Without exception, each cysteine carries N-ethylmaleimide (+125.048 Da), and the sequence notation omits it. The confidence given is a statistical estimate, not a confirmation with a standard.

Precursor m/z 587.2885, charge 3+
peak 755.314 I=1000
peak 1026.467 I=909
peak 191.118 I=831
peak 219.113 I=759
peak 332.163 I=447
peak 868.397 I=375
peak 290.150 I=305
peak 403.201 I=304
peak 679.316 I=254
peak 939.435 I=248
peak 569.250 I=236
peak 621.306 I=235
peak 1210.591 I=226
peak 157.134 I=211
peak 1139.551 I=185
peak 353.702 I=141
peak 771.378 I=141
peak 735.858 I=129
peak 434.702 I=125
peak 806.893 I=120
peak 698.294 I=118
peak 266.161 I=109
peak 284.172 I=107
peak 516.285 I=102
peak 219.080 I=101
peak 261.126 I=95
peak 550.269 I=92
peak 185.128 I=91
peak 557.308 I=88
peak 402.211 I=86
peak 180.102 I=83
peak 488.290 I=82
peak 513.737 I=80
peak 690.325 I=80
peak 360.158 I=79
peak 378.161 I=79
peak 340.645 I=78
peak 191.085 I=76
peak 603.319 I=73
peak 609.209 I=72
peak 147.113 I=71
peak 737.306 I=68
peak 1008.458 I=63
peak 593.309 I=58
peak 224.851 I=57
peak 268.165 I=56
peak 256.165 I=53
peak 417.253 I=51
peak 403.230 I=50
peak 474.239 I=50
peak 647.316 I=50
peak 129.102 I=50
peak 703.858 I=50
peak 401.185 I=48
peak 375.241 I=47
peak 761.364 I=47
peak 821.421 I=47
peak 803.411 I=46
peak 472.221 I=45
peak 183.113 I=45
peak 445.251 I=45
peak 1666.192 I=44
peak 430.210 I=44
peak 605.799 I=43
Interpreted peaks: 147.11 is y1, 284.17 is y2, 569.25 is y4, 698.29 is y5, 755.31 is y6, 378.16 is y6++, 868.40 is y7, 434.70 is y7++, 939.44 is y8, 1026.47 is y9, 513.74 is y9++, 1139.55 is y10, 1210.59 is y11, 605.80 is y11++, 679.32 is y12++, 735.86 is y13++, 771.38 is y14++, 806.89 is y15++, 219.11 is b2, 290.15 is b3, 403.23 is b4, 550.27 is b5, 621.31 is b6, 821.42 is b8, 129.10 is y1-H2O, 266.16 is y2-H2O, 340.65 is y5-H2O++, 737.31 is y6-H2O, 1008.46 is y9-H2O, 647.32 is y12-CH4SO++, 703.86 is y13-CH4SO++, 557.31 is b6-CH4SO, 803.41 is b8-H2O, 191.12 is a2, 375.24 is a4, 593.31 is a6, 157.13 is internal-AL-CO, 185.13 is internal-AL, 191.09 is internal-M[Oxidation]A-CO, 219.08 is internal-M[Oxidation]A, 256.17 is internal-AAL, 261.13 is internal-LM[Oxidation], 332.16 is internal-ALM[Oxidation], 403.20 is internal-AALM[Oxidation], 445.25 is internal-LM[Oxidation]AI
Sequences that fit:
1. FAALM[Oxidation]AISAIGEGCHK [99%]
Calculated monoisotopic mass: 1758.8433 Da
Mass error: +0.2 ppm
Explained intensity: 87%
Cleavages seen: 14 of 15
From protein: FI07923p (Karybeta3, Q9VN44)
Taxon: Drosophila melanogaster
Neutral mass: 1758.844 Da
Residues the ladder does not order: G13-C14

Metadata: The sample comes from Drosophila melanogaster. The sample: strain: S2R+; material: cells; genotype: control knockdown (lacZ dsRNA). The digestion used trypsin. Acquisition details: instrument Q Exactive Plus, fragmentation HCD.